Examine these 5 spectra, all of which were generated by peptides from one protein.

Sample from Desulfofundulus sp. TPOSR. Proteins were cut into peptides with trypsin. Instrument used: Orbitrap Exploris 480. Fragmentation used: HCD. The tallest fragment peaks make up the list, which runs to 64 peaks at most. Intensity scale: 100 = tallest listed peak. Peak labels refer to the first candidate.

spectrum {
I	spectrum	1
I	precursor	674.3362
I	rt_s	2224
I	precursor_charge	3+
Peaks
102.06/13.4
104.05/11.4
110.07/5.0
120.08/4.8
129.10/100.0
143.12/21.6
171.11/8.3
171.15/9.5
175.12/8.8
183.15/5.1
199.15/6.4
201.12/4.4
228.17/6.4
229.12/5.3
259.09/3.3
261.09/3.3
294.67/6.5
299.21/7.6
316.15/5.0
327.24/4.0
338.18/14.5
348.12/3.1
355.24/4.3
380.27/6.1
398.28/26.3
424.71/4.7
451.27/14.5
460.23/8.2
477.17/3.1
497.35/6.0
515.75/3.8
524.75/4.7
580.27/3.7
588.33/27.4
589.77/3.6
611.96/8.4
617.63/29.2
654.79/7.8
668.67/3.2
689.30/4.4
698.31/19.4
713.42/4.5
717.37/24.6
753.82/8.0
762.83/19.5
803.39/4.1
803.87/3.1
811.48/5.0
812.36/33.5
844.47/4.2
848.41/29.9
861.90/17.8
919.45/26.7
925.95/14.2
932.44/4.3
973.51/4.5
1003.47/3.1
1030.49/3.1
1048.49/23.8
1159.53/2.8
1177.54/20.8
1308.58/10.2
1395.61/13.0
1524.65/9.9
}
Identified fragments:
y1 +R	175.12
y2 +Y	338.18
y3 +I	451.27
y4 +H	588.33
y4++	294.67
y5 +E	717.37
y6 +M	848.41
y6++	424.71
y7 +A	919.45
y7++	460.23
y8 +E	1048.49
y8++	524.75
y9 +E	1177.54
y10 +M	1308.58
y10++	654.79
y11 +S	1395.61
y11++	698.31
y12 +E	1524.65
y12++	762.83
y13++ +V	812.36
y14++ +V	861.90
y15++ +K	925.95
y15+++	617.63
b2 +AV	171.11
b3 +K	299.21
b4 +V	398.28
b5 +V	497.35
b7 +ES	713.42
b8 +M	844.47
b9 +E	973.51
y8-H2O	1030.49
y8-H2O++	515.75
y9-H2O	1159.53
y9-H2O++	580.27
y11-H2O++	689.30
y12-H2O++	753.82
b4-H2O	380.27
a2	143.12
precursor-NH3+++	668.67
internal VV-CO	171.15
internal VV	199.15
internal VE-CO	201.12
internal VK	228.17
internal VE	229.12
internal EE	259.09
internal ME	261.09
internal VES	316.15
internal VKV	327.24
internal ESM	348.12
immonium E	102.06
immonium M	104.05
immonium H	110.07
Leading candidate: AVKVVESMEEAMEHIYR
Probability: 99%
Other contenders: none found

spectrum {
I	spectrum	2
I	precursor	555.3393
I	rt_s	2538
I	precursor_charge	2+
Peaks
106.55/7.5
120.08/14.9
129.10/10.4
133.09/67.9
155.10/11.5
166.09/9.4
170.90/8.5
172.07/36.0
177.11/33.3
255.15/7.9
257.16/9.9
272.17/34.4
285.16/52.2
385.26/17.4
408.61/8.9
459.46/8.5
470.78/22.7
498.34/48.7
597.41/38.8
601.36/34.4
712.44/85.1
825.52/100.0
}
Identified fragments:
y2 +PR	272.17
y3 +I	385.26
y4 +L	498.34
y5 +V	597.41
y6 +D	712.44
y7 +L	825.52
b2 +NG	172.07
b3 +L	285.16
y2-NH3	255.15
a3	257.16
Leading candidate: NGLLDVLIPR
Probability: 99%
Other contenders: none found

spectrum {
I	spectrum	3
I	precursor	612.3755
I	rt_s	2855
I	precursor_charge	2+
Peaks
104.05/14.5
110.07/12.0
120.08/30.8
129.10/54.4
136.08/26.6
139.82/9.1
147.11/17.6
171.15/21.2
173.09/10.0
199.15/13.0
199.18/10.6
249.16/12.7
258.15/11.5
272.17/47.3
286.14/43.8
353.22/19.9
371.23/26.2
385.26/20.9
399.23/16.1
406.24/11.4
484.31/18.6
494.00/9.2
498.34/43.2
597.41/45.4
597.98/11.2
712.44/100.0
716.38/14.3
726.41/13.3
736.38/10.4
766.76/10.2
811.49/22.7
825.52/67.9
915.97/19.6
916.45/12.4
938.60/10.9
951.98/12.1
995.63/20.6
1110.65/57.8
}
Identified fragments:
y2 +PR	272.17
y3 +I	385.26
y4 +L	498.34
y5 +V	597.41
y6 +D	712.44
y7 +L	825.52
y8 +L	938.60
y9 +G	995.63
y10 +N(+0.98)	1110.65
b3 +LN(+0.98)G	286.14
b4 +L	399.23
b7 +LDV	726.41
a3	258.15
a4	371.23
Leading candidate: LN(+0.98)GLLDVLIPR
Probability: 99%
Other contenders: none found

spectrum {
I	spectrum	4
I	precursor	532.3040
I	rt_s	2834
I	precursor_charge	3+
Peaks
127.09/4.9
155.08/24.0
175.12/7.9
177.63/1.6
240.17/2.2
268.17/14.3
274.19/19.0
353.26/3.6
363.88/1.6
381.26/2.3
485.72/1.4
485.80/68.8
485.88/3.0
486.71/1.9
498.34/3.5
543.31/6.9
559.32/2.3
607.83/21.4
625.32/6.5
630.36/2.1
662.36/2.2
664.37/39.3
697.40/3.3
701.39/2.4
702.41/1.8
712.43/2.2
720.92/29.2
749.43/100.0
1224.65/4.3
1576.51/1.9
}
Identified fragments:
y1 +R	175.12
y2 +V	274.19
y5 +GVE	559.32
y6 +A	630.36
y7 +A	701.39
y9++ +LR	485.80
y10++ +D	543.31
y11++ +E	607.83
y12++ +L	664.37
y13++ +L	720.92
y14++ +G	749.43
b2 +PG	155.08
b3 +L	268.17
b4 +L	381.26
b6 +ED	625.32
a2	127.09
a3	240.17
a4	353.26
Leading candidate: PGLLEDLRAAGVEVR
Probability: 99%
Other contenders: none found

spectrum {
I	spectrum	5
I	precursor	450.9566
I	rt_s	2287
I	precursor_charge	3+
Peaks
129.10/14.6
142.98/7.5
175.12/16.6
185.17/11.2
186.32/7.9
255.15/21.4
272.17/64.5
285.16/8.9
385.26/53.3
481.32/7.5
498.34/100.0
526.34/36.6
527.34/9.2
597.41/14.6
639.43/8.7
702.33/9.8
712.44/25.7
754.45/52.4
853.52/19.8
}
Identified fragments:
y1 +R	175.12
y2 +P	272.17
y3 +I	385.26
y4 +L	498.34
y5 +V	597.41
y6 +D	712.44
b5	526.34
b6 +L	639.43
b7 +D	754.45
b8 +V	853.52
y2-NH3	255.15
y4-NH3	481.32
Leading candidate: KLNGLLDVLIPR
Probability: 99%
Other contenders: none found

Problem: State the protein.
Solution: Gamma-glutamyl phosphate reductase (proA, A0A1M6FHS5, Desulfofundulus thermosubterraneus).

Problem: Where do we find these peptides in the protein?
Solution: KLNGLLDVLIPR (196-207), LNGLLDVLIPR (197-207), NGLLDVLIPR (198-207), PGLLEDLRAAGVEVR (278-292), AVKVVESMEEAMEHIYR (322-338).

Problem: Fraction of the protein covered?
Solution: Coverage by residue: 44 of 420 (10%).